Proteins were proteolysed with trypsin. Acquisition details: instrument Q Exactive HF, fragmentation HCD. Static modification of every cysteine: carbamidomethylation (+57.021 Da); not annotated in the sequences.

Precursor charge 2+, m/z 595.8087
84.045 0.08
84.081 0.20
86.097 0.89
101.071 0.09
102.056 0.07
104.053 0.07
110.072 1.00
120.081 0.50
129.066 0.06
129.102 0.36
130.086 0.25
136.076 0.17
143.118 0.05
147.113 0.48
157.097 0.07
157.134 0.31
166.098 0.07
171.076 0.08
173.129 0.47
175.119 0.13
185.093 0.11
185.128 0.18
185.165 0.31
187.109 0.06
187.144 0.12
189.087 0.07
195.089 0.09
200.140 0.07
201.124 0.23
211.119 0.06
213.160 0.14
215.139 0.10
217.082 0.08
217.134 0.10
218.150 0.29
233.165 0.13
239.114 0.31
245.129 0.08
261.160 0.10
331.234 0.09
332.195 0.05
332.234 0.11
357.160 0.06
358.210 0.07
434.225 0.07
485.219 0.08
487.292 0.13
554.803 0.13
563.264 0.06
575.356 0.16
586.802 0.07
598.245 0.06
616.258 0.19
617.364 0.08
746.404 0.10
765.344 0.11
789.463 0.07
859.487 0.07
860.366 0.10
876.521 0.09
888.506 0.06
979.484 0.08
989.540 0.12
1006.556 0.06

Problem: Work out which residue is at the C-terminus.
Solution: Lysine, symbol K.

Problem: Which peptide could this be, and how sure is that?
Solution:
  HTVM[Oxidation]MPFLAK (confidence 95%)

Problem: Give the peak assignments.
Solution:
  147.11 y1
  218.15 y2
  331.23 y3
  575.36 y5
  239.11 b2
  485.22 b4
  616.26 b5
  357.16 b6(2+)
  129.10 y1-H2O
  130.09 y1-NH3
  200.14 y2-H2O
  201.12 y2-NH3
  888.51 y8-CH4SO
  598.25 b5-H2O
  211.12 a2
  586.80 p-H2O(2+)
  157.13 LA-CO internal
  185.13 LA internal
  217.13 PF-CO internal
  233.17 FL-CO internal
  245.13 PF internal
  261.16 FL internal
  332.20 FLA internal
  358.21 PFL internal
  84.08 Imm-K-NH3
  86.10 Imm-L/I
  104.05 Imm-M
  110.07 Imm-H
  120.08 Imm-F
Another precursor seems to contribute: VLTLAMETADK, charge 2, m/z 596.32; its peaks: b2 213.16, y4 434.23, y5 563.26, y7 765.34, y9 979.48